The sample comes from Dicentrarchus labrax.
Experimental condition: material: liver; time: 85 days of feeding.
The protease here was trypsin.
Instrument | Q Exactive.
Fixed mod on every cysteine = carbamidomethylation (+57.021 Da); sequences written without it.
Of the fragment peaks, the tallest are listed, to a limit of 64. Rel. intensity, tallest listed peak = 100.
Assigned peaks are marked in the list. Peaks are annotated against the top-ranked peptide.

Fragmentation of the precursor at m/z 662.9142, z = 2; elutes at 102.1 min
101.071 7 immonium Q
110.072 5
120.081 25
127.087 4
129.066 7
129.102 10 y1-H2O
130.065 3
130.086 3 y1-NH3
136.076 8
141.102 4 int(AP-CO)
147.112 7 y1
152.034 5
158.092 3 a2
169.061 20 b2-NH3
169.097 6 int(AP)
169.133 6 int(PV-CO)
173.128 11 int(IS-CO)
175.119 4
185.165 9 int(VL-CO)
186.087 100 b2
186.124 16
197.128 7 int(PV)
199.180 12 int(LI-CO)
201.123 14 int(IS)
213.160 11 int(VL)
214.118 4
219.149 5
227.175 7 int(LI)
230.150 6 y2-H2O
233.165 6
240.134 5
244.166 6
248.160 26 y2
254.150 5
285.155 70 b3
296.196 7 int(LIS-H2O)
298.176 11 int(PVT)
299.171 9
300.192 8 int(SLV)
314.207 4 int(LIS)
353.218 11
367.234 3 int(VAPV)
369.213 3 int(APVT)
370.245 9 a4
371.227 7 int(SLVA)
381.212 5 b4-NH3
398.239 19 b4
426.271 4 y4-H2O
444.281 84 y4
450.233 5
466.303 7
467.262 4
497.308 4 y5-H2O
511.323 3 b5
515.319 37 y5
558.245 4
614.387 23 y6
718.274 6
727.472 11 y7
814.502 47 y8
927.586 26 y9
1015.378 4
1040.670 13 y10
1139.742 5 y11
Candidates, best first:
- GQVLISLVAPVTK 0.99
Cleavages seen: 10 of 12 | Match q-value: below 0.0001 | Source protein: Complement component c3-1 (C3, F8R8R0) | Species: Dicentrarchus labrax | Observed mass: 1323.814 Da